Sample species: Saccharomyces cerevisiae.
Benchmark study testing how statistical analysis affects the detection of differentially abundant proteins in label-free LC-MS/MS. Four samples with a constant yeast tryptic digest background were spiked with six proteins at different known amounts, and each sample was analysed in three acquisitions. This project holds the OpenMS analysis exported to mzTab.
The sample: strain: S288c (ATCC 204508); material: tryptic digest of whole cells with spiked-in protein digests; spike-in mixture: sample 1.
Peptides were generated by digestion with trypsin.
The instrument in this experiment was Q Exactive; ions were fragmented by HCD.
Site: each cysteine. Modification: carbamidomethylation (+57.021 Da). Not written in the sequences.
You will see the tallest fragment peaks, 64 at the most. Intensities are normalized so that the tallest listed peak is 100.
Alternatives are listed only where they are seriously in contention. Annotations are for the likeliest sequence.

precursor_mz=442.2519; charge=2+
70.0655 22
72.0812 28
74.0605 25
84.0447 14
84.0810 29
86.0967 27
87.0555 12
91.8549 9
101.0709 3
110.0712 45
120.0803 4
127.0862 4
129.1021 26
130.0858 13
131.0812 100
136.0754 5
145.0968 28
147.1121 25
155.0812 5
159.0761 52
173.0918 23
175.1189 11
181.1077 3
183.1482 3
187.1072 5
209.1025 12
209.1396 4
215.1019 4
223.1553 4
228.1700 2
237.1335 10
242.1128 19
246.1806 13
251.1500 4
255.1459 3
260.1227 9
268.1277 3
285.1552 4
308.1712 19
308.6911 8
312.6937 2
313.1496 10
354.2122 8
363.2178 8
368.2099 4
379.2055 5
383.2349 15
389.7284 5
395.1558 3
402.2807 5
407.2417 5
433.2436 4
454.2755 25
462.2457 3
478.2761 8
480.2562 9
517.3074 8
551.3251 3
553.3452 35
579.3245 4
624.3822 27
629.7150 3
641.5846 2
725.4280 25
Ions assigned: 147.1121 [y1+], 246.1806 [y2+], 383.2349 [y3+], 454.2755 [y4+], 553.3452 [y5+], 624.3822 [y6+], 312.6937 [y6++], 725.4280 [y7+], 363.2178 [y7++], 159.0761 [b2+], 260.1227 [b3+], 129.1021 [y1-H2O+], 130.0858 [y1-NH3+], 228.1700 [y2-H2O+], 354.2122 [y7-H2O++], 389.7284 [y8-H2O++], 242.1128 [b3-H2O+], 313.1496 [b4-H2O+], 131.0812 [a2+], 433.2436 [p-H2O++], 145.0968 [internal AT-CO], 155.0812 [internal AT-H2O], 173.0918 [internal AT], 181.1077 [internal AH-CO], 209.1025 [internal AH], 209.1396 [internal HV-CO], 237.1335 [internal HV], 308.1712 [internal VAH], 379.2055 [internal AVAH], 407.2417 [internal VAHV], 72.0812 [imm V], 74.0605 [imm T], 84.0810 [imm K-NH3], 110.0712 [imm H]
Putative peptide: SATAVAHVK
Est. probability: 99%
Next best: nothing close
Modified residues: none; Monoisotopic mass: 882.4923 Da; Precursor mass error: -3.5 ppm; Share of listed intensity explained: 77%; Backbone bonds with an ion: 7 of 8; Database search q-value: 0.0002